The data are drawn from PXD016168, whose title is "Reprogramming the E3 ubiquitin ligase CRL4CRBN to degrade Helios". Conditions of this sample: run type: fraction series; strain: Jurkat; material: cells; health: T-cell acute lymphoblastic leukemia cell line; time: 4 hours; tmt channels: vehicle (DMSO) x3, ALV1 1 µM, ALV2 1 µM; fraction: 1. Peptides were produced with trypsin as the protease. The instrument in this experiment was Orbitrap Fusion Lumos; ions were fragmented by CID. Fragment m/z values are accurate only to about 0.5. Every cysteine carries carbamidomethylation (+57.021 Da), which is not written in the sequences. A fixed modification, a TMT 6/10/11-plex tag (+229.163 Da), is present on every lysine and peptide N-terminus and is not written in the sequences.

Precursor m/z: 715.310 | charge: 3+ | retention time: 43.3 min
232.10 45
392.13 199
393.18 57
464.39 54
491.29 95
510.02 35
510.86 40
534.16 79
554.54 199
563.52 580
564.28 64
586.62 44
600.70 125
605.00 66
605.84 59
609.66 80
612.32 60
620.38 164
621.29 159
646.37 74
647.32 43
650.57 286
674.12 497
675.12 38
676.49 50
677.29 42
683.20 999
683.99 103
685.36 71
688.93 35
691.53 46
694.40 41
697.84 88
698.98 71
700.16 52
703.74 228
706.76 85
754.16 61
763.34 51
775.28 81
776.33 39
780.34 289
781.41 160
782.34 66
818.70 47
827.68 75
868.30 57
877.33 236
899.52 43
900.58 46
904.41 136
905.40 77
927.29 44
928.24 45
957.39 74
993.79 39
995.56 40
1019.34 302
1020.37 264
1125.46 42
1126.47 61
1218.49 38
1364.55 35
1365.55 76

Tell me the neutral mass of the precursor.
Evaluating 3 × (m/z − 1.00728) gives 2142.908 Da.

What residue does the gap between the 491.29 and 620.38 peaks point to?
The gap is 129.09, which matches glutamate (E), residue mass 129.04.

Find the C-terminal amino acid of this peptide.
The residue is arginine (R).

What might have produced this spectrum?
* ASEEEEDPTFCEVCGR (prob. 0.99)

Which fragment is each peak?
- 232.10: y2
- 392.13: y3
- 393.18: y3 13C
- 464.39: y7++
- 491.29: y4
- 554.54: y9-H2O++ or y9-NH3++
- 563.52: y9++
- 600.70: b9-H2O++ or b9-NH3++
- 609.66: b9++
- 620.38: y5
- 646.37: b4
- 674.12: b10-H2O++
- 683.20: b10++
- 685.36: y11++
- 775.28: b5
- 776.33: b5 13C
- 780.34: y6
- 781.41: y6 13C
- 877.33: b13++
- 904.41: b6
- 905.40: b6 13C
- 927.29: y7
- 1019.34: b7
- 1125.46: y9
- 1364.55: b10

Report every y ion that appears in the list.
y2, y3, y4, y5, y6, y7, y9 and y11.

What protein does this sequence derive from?
PHD and RING finger domain-containing protein 1 (PHRF1, Q9P1Y6), residues 176 to 191.